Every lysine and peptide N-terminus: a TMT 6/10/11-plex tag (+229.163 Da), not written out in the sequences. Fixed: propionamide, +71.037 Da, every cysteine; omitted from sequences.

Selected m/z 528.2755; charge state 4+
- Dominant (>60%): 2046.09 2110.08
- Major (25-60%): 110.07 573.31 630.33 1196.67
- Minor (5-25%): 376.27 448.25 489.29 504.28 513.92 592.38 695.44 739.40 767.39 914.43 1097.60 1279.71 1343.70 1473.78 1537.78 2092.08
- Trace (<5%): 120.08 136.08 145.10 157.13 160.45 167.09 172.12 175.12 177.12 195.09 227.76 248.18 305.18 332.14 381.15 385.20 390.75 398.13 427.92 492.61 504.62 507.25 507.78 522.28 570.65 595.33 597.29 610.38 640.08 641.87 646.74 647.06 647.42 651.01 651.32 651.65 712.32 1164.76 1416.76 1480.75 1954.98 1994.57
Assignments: 110.07 is immonium H | 136.08 is immonium Y | 175.12 is y1 | 507.25 is b7++ | 573.31 is b3 | 630.33 is b4 | 695.44 is y3 | 739.40 is a5 | 767.39 is b5 | 914.43 is b6 | 1097.60 is y6 | 1196.67 is y7 | 1279.71 is y8-CH4SO | 1343.70 is y8 | 1416.76 is y9-CH4SO | 1473.78 is y10-CH4SO | 1480.75 is y9 | 1537.78 is y10 | 2110.08 is p
Top candidate: DIDGHM(ox)VCLDKYR
Probability: 0.99
Molecular formula: C85[13C]8H150N22[15N]2O27S2
Bonds covered: 7 of 12
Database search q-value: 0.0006

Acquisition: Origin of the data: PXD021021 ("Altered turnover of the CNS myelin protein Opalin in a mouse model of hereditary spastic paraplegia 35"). The sample was obtained from Mus musculus. Sample conditions: material: brain myelin; mixed conditions: wild type and FA2H knockout at 6, 13 and 17 months. The proteins were cleaved with trypsin. Source instrument: LTQ Orbitrap Velos. Peaks come from MaxQuant's processed lists, in which most multiply charged fragments are given as 1+.